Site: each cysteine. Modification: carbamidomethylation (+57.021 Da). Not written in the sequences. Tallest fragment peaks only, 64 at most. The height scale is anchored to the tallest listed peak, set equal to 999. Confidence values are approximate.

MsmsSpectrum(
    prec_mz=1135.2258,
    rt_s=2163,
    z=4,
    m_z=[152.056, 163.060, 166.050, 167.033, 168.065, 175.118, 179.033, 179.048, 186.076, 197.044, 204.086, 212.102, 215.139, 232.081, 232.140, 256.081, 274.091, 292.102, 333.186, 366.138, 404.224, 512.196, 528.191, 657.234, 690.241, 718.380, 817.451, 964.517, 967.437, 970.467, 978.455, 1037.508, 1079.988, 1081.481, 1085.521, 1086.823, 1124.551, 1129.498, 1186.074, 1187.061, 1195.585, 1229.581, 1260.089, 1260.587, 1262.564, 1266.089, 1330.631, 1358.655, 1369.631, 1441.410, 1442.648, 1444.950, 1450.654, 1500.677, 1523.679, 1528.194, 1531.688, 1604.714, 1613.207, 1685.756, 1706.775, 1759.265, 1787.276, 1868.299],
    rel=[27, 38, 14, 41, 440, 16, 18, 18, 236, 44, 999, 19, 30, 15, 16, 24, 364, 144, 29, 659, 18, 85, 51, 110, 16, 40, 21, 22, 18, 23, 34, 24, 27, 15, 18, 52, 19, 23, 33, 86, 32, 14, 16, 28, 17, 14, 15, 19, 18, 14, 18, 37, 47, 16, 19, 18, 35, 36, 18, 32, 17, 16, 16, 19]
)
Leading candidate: ITPNNNGTYACFVSNLATGR, glycosylated (about 2368 Da of glycan, composition uncertain)
Conf.: probable
Lower-ranked matches: none
Precursor neutral mass: 4536.874 Da
Interpreted peaks:
- HexNAc-2H2O, 168.065
- y1+, 175.118
- HexNAc-H2O, 186.076
- HexNAc, 204.086
- int PN, 212.102
- b2+, 215.139
- y2+, 232.140
- NeuAc-H2O, 274.091
- NeuAc, 292.102
- y3+, 333.186
- HexHexNAc, 366.138
- y4+, 404.224
- HexHexNAcFuc, 512.196
- Hex2HexNAc, 528.191
- HexHexNAcNeuAc, 657.234
- y7+, 718.380
- y8+, 817.451
- y9+, 964.517
- Y4+++, 967.437
- y18++, 978.455
- Y0++, 1085.521
- y10+, 1124.551
- Y1++, 1187.061
- y11+, 1195.585
- Y1+Fuc++, 1260.089
- Y1+Fuc++ isotope, 1260.587
- y12+, 1358.655
- Y3++, 1369.631
- Y4++, 1450.654
- Y5++, 1531.688

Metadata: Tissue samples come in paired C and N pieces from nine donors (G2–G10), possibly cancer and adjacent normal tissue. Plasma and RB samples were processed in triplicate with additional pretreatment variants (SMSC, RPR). The protease used was trypsin. Dissociation method: HCD.